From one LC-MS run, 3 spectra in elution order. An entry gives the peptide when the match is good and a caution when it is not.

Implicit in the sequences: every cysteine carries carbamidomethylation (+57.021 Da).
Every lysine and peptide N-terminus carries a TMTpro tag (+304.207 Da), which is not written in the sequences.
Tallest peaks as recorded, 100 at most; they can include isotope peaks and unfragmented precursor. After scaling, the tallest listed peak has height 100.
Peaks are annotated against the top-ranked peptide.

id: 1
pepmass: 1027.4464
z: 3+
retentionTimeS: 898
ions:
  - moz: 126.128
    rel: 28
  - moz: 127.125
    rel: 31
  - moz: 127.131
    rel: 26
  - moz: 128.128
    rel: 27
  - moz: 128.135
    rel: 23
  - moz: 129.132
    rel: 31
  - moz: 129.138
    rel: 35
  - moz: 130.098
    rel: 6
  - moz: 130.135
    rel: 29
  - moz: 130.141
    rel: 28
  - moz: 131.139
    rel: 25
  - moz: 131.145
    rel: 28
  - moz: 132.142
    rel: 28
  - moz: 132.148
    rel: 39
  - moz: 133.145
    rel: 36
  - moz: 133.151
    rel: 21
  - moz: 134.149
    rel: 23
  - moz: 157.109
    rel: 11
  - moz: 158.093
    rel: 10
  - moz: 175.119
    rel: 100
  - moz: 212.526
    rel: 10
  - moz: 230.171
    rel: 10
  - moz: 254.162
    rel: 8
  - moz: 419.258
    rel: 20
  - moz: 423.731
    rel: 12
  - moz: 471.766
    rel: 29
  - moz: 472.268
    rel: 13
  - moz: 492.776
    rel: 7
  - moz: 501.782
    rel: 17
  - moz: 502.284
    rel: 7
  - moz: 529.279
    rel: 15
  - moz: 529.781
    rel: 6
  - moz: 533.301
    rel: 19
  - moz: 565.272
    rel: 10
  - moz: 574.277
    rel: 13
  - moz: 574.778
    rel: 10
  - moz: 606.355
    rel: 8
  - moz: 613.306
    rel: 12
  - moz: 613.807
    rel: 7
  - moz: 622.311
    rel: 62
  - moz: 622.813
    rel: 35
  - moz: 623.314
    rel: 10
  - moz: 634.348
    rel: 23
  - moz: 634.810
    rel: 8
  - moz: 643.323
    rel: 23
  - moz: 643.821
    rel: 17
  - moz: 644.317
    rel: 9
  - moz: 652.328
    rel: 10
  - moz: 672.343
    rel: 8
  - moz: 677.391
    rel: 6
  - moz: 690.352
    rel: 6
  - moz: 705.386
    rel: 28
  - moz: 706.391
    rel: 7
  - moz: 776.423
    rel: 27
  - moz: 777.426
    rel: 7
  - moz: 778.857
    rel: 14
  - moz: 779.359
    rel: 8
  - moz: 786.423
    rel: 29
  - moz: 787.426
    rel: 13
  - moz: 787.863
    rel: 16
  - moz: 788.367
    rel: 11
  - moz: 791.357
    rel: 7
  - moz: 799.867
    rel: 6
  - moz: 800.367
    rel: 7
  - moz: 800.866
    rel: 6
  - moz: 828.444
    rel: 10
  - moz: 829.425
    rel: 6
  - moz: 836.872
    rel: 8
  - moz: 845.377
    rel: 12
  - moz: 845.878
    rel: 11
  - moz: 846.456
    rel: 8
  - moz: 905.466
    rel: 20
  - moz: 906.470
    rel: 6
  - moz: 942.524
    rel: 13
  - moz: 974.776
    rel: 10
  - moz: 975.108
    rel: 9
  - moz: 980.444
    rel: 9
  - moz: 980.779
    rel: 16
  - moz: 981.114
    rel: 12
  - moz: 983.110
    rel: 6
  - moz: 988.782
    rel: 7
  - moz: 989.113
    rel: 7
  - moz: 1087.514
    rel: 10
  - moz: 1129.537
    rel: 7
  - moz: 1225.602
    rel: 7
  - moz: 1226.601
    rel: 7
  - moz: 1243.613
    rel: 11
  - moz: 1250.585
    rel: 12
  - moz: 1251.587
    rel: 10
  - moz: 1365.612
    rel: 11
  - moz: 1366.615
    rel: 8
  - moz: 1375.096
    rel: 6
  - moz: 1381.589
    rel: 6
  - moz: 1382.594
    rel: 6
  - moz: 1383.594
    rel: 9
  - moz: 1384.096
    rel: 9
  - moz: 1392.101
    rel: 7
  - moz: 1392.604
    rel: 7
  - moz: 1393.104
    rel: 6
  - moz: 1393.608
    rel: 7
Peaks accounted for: 175.12: y_1 | 846.46: y_9 | 423.73: y_9++ | 501.78: y_10++ | 652.33: y_13++ | 419.26: b_1 | 533.30: b_2 | 634.35: b_3 | 705.39: b_4 | 776.42: b_5 | 1365.61: b_10 | 157.11: y_1-H2O | 158.09: y_1-NH3 | 828.44: y_9-H2O | 829.43: y_9-NH3 | 492.78: y_10-H2O++ | 643.32: y_13-H2O++ | 606.36: a_3 | 677.39: a_4 | 126.13: reporter | 127.13: reporter | 127.13: reporter | 128.13: reporter | 128.14: reporter | 129.13: reporter | 129.14: reporter | 130.14: reporter | 130.14: reporter | 131.14: reporter | 131.15: reporter | 132.14: reporter | 132.15: reporter | 133.15: reporter | 133.15: reporter | 134.15: reporter | 502.28: y_10++ iso1 | 643.82: y_13-H2O++ iso1 | 644.32: y_13-H2O++ iso2 | 706.39: b_4 iso1 | 777.43: b_5 iso1 | 1366.62: b_10 iso1
Leading candidate: NNTAADTEDEES(+79.97)DGEDRGGGTSGVRR via the M+1 peak
Reliability: 75%
Next best: NNTAADTEDEESDGEDRGGGTS(+79.97)GVRR via the M+1 peak (prob. 5%)
The doubt is over which residue is modified.

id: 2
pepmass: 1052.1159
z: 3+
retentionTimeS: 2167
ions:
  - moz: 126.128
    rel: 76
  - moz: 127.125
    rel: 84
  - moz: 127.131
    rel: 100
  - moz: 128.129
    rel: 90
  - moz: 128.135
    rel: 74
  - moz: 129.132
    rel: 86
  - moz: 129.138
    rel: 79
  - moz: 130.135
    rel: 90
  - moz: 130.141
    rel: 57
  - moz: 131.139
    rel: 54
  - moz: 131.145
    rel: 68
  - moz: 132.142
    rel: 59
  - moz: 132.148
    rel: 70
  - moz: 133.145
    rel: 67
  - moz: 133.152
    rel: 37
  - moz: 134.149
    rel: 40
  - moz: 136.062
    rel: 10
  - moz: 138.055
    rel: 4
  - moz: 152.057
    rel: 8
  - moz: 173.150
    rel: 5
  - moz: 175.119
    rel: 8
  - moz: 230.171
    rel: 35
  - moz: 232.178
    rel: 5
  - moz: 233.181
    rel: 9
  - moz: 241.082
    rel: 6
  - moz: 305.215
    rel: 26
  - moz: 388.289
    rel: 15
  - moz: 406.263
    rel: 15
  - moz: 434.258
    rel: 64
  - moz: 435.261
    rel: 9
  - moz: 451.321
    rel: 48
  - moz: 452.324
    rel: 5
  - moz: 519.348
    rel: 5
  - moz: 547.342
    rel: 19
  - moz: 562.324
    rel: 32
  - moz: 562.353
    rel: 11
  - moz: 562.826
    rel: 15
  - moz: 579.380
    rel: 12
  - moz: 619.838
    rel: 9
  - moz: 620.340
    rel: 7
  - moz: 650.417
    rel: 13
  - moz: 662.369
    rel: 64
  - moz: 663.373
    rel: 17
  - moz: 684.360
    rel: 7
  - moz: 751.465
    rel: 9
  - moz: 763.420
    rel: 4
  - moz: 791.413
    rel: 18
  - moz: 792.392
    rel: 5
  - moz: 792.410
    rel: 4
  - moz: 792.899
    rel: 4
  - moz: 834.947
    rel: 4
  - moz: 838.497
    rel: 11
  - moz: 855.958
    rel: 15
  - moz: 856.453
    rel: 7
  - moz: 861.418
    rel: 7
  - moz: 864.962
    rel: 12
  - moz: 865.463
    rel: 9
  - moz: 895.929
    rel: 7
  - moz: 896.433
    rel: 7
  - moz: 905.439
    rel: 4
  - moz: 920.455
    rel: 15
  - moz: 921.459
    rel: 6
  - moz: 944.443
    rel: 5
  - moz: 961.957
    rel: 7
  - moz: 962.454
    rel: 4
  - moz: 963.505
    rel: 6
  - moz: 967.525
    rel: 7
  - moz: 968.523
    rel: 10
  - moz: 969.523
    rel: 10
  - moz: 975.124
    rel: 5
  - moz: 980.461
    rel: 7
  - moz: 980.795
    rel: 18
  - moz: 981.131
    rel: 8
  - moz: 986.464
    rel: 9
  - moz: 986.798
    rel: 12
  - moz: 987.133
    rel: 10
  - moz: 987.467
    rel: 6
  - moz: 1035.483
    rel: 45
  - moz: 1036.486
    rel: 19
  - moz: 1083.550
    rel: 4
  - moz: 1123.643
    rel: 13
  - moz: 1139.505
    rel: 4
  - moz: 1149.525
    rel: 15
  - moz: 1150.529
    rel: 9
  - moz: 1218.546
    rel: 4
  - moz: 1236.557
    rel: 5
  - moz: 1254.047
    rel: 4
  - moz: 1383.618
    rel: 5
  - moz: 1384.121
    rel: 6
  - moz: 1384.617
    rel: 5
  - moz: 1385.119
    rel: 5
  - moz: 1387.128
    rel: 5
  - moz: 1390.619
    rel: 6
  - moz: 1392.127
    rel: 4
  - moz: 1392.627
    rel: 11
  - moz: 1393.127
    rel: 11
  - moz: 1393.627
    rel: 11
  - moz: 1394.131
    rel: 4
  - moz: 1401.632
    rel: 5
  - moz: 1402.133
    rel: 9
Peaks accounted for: 451.32: y_1 | 579.38: y_2 | 650.42: y_3 | 751.47: y_4 | 838.50: y_5 | 1123.64: y_7 | 562.32: y_7++ | 619.84: y_8++ | 684.36: y_9++ | 792.39: y_11++ | 434.26: b_1 | 547.34: b_2 | 662.37: b_3 | 791.41: b_4 | 920.46: b_5 | 1035.48: b_6 | 1149.53: b_7 | 1236.56: b_8 | 562.35: y_2-NH3 | 1218.55: b_8-H2O | 406.26: a_1 | 519.35: a_2 | 763.42: a_4 | 305.22: intact tag | 126.13: reporter | 127.13: reporter | 127.13: reporter | 128.13: reporter | 128.14: reporter | 129.13: reporter | 129.14: reporter | 130.14: reporter | 130.14: reporter | 131.14: reporter | 131.15: reporter | 132.14: reporter | 132.15: reporter | 133.15: reporter | 133.15: reporter | 134.15: reporter | 435.26: b_1 iso1 | 452.32: y_1 iso1 | 562.83: y_7++ iso1 | 620.34: y_8++ iso1 | 663.37: b_3 iso1 | 792.41: b_4 iso1 | 792.90: y_11++ iso1 | 921.46: b_5 iso1 | 1036.49: b_6 iso1 | 1150.53: b_7 iso1
Leading candidate: ELDEEDNSS(+79.97)S(+79.97)SEEDRESTAQK via the M+1 peak
Reliability: 70%
Next best: ELDEEDNSS(+79.97)SS(+79.97)EEDRESTAQK via the M+1 peak (prob. 15%); ELDEEDNS(+79.97)SS(+79.97)SEEDRESTAQK via the M+1 peak (prob. 5%)
The doubt is over which residue is modified.

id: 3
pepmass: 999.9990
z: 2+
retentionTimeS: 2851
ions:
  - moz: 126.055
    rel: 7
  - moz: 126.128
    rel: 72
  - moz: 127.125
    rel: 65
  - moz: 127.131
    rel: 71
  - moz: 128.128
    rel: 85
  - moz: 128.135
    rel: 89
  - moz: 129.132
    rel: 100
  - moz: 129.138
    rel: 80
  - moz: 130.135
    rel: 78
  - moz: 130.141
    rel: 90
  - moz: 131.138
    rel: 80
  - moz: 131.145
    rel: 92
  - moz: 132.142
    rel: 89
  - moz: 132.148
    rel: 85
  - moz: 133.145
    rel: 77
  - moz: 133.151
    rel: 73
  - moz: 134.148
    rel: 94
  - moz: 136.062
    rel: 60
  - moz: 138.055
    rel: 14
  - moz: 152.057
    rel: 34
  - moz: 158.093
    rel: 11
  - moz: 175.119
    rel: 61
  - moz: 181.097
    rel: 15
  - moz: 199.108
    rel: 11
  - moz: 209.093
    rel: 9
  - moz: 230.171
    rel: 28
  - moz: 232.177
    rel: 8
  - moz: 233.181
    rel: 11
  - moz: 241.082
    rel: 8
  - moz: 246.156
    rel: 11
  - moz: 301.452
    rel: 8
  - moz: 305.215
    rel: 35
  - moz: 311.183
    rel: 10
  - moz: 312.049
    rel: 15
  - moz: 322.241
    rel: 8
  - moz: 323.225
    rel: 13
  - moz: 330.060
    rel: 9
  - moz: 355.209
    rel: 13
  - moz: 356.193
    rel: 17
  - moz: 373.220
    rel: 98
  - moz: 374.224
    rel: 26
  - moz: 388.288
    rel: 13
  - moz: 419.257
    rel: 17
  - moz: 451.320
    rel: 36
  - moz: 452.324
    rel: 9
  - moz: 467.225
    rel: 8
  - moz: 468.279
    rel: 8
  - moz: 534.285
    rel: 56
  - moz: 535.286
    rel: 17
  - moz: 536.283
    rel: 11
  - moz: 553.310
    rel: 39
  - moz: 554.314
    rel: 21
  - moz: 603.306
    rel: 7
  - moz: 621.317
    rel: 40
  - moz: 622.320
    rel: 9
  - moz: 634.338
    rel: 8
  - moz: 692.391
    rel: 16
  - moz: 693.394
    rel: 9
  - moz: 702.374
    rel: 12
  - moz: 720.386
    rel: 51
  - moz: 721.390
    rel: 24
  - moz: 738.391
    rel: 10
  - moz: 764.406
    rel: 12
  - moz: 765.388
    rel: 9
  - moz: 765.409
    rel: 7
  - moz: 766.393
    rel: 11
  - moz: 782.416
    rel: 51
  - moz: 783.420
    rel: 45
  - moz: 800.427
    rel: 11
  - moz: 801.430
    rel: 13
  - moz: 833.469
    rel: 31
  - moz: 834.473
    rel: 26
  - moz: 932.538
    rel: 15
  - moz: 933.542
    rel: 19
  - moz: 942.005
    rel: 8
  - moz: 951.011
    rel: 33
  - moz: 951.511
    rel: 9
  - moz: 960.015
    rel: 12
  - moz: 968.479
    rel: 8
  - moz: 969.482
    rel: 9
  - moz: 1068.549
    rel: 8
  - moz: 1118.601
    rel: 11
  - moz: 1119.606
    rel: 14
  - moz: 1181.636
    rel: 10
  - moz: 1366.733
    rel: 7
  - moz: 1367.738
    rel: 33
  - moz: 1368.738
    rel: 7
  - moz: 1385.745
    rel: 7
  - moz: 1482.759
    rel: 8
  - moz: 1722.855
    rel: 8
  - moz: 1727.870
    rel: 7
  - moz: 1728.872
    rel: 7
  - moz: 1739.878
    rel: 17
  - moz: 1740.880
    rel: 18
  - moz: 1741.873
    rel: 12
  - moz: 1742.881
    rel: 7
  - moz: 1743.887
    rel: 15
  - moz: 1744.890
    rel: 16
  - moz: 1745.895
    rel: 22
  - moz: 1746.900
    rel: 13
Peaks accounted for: 175.12: y_1 | 373.22: y_3 | 419.26: b_1 | 534.29: b_2 | 621.32: b_3 | 720.39: b_4 | 833.47: b_5 | 932.54: b_6 | 1118.60: b_8 | 158.09: y_1-NH3 | 355.21: y_3-H2O | 356.19: y_3-NH3 | 553.31: y_5-H3PO4 | 782.42: y_7-H3PO4 | 968.48: y_9-H3PO4 | 1366.73: y_13-H3PO4 | 603.31: b_3-H2O | 702.37: b_4-H2O | 692.39: a_4 | 181.10: internal TP-H2O | 199.11: internal TP | 305.22: intact tag | 126.13: reporter | 127.13: reporter | 127.13: reporter | 128.13: reporter | 128.14: reporter | 129.13: reporter | 129.14: reporter | 130.14: reporter | 130.14: reporter | 131.14: reporter | 131.15: reporter | 132.14: reporter | 132.15: reporter | 133.15: reporter | 133.15: reporter | 134.15: reporter | 374.22: y_3 iso1 | 535.29: b_2 iso1 | 554.31: y_5-H3PO4 iso1 | 622.32: b_3 iso1 | 693.39: a_4 iso1 | 721.39: b_4 iso1 | 783.42: y_7-H3PO4 iso1 | 834.47: b_5 iso1 | 933.54: b_6 iso1 | 969.48: y_9-H3PO4 iso1 | 1119.61: b_8 iso1 | 1367.74: y_13-H3PO4 iso1 | 1368.74: y_13-H3PO4 iso2
Leading candidate: NDSVIVADQTPT(+79.97)PTR via the M+1 peak
Reliability: 80%
Next best: NDSVIVADQT(+79.97)PTPTR via the M+1 peak (prob. 20%)
The doubt is over which residue is modified.

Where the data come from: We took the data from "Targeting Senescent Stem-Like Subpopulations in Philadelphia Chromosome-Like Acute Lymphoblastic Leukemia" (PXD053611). Taxonomy: Mus musculus. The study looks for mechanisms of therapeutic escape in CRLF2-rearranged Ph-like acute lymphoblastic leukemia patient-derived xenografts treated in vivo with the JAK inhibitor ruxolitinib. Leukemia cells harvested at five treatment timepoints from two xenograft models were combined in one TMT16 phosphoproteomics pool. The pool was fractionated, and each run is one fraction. Conditions of this sample: run type: fraction series; material: leukemia cells from xenograft; health: CRLF2-rearranged Ph-like B-cell acute lymphoblastic leukemia; treatment: ruxolitinib in vivo; extract: TiO2 phosphopeptide enrichment; mixed channels: ruxolitinib 0, 3, 7, 28, 56 days in two xenograft models; fraction: 4. Proteolysis: trypsin. Instrument: Q Exactive HF, HCD.